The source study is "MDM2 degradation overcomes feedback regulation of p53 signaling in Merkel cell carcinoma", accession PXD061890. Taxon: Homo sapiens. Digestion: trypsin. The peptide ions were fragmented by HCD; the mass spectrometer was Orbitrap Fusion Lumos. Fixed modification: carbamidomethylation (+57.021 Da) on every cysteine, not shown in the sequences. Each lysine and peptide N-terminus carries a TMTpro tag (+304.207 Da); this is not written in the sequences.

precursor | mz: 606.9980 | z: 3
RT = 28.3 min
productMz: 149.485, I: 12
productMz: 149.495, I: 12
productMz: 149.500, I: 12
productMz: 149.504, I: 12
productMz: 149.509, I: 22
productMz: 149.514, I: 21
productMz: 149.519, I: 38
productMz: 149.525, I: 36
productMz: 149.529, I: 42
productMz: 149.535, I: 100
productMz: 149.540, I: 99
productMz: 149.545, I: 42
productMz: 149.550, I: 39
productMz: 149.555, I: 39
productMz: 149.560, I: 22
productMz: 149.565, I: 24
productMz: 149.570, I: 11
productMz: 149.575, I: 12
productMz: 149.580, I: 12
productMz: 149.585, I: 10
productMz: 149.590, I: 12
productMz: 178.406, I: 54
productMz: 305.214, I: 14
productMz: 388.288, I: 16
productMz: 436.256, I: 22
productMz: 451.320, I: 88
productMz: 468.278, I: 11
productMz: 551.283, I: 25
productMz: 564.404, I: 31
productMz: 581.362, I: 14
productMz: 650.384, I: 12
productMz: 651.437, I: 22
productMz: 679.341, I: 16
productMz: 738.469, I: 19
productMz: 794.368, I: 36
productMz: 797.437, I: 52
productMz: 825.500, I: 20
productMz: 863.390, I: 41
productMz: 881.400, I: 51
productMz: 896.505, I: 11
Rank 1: MDQDSLSSSLK
Reliability: near certain, 99%
PTMs: only the fixed ones | Molecular formula: C64[13C]14H133N15[15N]4O27S | Theoretical neutral mass: 1817.9690 Da | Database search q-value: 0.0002 | Source protein: Squalene synthase (FDFT1, P37268) | Protein positions: 31-41 | Taxon: Homo sapiens | Measured neutral mass: 1817.972 Da | Order not fixed by the main ion series: none
Annotated peaks: 451.320 -> y1 | 564.404 -> y2 | 651.437 -> y3 | 738.469 -> y4 | 825.500 -> y5 | 436.256 -> b1 | 551.283 -> b2 | 679.341 -> b3 | 794.368 -> b4 | 881.400 -> b5 | 863.390 -> b5-H2O | 305.214 -> whole tag